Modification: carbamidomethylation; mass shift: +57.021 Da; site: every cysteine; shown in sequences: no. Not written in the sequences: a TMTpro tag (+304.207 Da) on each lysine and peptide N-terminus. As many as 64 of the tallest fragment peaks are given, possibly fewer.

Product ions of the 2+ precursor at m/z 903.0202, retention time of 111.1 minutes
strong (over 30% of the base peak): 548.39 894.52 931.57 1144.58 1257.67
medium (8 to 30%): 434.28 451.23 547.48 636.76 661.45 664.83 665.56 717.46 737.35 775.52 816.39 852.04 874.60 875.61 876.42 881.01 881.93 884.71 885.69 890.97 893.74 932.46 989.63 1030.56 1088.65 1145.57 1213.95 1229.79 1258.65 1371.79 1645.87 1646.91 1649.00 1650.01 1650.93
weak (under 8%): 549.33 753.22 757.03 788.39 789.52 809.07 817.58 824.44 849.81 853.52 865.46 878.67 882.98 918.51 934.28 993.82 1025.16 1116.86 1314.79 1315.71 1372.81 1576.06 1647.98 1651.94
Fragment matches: 434.28 = b1, 451.23 = y1, 548.39 = y2, 549.33 = y2 isotope, 661.45 = y3, 717.46 = b4, 775.52 = y4, 788.39 = a5, 816.39 = b5, 817.58 = b5 isotope, 874.60 = y5, 875.61 = y5 isotope, 931.57 = b6, 932.46 = b6 isotope, 989.63 = y6, 1030.56 = b7, 1088.65 = y7, 1144.58 = b8, 1145.57 = b8 isotope, 1257.67 = b9, 1258.65 = b9 isotope, 1314.79 = y9, 1315.71 = y9 isotope, 1371.79 = y10, 1372.81 = y10 isotope
Proposed peptides:
  EGPEVDVNLPK | very high, 99%
PTMs: only the fixed ones
Precursor mass error: +1.7 ppm
Share of listed intensity explained: 59%
Cleavages seen: 9 of 10
Source protein: Neuroblast differentiation-associated protein AHNAK (AHNAK, Q09666)
Termini: one end was not made by the enzyme
Stretches of unproven order: P3-E4

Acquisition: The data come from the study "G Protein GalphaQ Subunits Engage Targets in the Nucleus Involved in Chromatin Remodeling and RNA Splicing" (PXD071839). The sample material stems from Homo sapiens. Sample details: strain: HEK293A; material: cells; extract: streptavidin pulldown of biotinylated proteins; multiplexed conditions: Galphaq(Q209L)-TurboID, Galphaq(wild type)-TurboID, TurboID-CaaX control. The digesting enzyme was trypsin. Note that the data were acquired on Orbitrap Fusion with CID fragmentation. Low-resolution MS/MS; allow 0.5 m/z on fragment masses.